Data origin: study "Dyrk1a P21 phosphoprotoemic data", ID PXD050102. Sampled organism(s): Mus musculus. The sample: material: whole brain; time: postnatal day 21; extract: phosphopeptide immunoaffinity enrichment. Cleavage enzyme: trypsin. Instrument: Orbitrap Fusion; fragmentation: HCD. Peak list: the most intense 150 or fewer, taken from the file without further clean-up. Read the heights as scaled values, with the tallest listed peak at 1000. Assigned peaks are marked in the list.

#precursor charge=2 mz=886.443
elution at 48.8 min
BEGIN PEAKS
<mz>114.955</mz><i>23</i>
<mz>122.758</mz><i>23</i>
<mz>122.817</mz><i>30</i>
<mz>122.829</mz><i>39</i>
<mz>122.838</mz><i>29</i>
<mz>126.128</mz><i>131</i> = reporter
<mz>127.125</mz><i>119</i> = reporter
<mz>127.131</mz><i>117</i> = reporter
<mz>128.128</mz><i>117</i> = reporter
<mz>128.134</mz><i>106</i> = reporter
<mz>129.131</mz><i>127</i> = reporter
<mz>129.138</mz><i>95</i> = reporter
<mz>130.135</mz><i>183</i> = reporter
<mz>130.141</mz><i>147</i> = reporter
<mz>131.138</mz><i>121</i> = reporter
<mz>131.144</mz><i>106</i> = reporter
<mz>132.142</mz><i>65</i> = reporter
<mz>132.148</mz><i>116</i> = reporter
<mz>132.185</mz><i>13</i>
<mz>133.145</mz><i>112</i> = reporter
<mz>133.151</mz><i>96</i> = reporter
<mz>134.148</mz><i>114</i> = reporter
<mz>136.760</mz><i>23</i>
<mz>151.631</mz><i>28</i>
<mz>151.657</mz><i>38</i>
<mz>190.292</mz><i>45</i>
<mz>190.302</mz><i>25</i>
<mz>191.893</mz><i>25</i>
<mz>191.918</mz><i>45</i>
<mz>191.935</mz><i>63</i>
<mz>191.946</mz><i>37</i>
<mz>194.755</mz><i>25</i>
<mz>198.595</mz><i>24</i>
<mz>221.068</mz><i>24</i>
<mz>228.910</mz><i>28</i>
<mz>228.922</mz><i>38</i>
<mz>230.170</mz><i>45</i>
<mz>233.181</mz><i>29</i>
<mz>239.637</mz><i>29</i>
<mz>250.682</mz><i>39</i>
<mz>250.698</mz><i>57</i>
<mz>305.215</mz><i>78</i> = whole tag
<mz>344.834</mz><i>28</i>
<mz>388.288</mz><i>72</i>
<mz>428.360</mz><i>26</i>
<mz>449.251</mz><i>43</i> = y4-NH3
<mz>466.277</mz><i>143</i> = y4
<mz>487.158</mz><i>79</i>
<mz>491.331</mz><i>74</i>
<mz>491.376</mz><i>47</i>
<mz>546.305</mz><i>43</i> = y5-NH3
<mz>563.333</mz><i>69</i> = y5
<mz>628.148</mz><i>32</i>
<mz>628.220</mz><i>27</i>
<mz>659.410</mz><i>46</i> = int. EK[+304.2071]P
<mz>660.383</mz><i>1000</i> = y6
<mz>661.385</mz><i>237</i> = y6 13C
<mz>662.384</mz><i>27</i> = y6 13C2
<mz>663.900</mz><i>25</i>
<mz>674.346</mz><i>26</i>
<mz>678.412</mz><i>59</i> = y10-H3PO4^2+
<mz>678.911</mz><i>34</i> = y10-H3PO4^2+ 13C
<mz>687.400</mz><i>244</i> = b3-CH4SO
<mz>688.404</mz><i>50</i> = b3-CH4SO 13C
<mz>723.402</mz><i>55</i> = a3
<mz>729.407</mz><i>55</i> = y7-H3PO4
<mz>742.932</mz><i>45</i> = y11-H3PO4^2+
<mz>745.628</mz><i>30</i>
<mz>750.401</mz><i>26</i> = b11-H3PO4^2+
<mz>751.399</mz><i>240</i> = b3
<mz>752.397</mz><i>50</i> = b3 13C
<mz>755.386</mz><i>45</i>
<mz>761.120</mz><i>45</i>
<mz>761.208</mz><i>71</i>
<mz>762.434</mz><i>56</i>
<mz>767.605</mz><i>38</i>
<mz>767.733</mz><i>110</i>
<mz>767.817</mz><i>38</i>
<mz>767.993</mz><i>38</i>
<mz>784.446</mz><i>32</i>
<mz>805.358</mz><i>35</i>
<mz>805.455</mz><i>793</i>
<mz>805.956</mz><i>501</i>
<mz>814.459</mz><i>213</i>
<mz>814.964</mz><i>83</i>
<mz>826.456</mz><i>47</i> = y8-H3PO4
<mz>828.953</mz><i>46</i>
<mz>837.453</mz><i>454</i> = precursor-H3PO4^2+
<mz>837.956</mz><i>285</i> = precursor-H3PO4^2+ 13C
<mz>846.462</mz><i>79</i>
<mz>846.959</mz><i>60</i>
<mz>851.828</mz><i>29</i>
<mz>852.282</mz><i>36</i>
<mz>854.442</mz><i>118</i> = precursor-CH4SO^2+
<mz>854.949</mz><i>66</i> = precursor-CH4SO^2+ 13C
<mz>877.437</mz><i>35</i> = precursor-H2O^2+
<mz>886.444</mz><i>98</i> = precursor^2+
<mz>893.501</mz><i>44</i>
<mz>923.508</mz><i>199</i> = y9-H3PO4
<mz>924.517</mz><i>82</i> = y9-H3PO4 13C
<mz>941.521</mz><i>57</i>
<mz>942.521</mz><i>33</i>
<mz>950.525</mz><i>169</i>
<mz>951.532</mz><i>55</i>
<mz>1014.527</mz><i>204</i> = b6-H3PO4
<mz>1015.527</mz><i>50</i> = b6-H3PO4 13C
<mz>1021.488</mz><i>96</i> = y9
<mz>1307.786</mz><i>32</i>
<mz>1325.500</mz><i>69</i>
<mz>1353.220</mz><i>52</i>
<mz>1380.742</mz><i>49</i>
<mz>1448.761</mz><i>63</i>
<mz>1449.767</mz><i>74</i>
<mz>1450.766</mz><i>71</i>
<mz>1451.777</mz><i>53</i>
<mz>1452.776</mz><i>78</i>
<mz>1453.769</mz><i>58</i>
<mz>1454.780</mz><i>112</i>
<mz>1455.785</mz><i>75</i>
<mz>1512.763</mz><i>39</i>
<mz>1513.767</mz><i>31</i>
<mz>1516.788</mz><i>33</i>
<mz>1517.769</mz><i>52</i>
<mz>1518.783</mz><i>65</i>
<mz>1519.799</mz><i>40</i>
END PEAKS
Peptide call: [+42.0106]-M[+15.9949]EK[+304.2071]PPS[+79.9663]PPPPPR
Confidence: secure, 99%
Modified residues: acetylation on the N-terminus, oxidation on M1, a TMTpro tag on K3 and phosphorylation on S6
Molecular formula: C70[13C]7H124N17[15N]2O24PS
Monoisotopic mass: 1770.8700 Da
Explained intensity: 55%
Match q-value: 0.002